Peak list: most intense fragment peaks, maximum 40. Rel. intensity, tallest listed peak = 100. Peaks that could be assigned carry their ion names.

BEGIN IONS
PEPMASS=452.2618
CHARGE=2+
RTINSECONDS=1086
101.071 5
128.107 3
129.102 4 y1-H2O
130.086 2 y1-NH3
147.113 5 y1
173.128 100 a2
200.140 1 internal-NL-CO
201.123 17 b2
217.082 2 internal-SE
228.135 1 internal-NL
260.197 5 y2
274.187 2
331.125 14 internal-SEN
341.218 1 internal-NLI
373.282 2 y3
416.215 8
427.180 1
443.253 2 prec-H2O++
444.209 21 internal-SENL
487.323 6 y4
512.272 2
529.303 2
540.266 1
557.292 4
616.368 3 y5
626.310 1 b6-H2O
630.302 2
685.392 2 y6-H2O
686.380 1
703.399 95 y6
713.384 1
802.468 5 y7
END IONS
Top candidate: TVSENLIK
Certainty: secure, 99%
PTMs: none | Molecular formula: C39H70N10O14 | Bond coverage: 7 of 7 | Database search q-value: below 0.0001

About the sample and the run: The study covers Cellulophaga lytica and Pseudosulfitobacter pseudonitzschiae. The study examines how coculture on agar affects the proteomes of the marine bacteria Pseudosulfitobacter pseudonitzschiae SW and Cellulophaga lytica PlyA2, which interact through microbial hitchhiking. Monocultures of each strain and cocultures were grown on rich marine agar, with four biological replicate plates per condition, and analysed by label-free shotgun proteomics. Cells harvested from RMAR agar plates, lysed in SDS/DTT buffer by sonication, digested using protein aggregation capture on microparticles; nano-LC (nLC1000) Orbitrap Exploris 480 data-dependent MS/MS, label-free quantification with MaxQuant. Sample details: material: cells from agar colonies; medium: RMAR agar (1.2% agar). The peptides come from proteins digested with trypsin. Acquisition details: instrument Orbitrap Exploris 480, fragmentation HCD.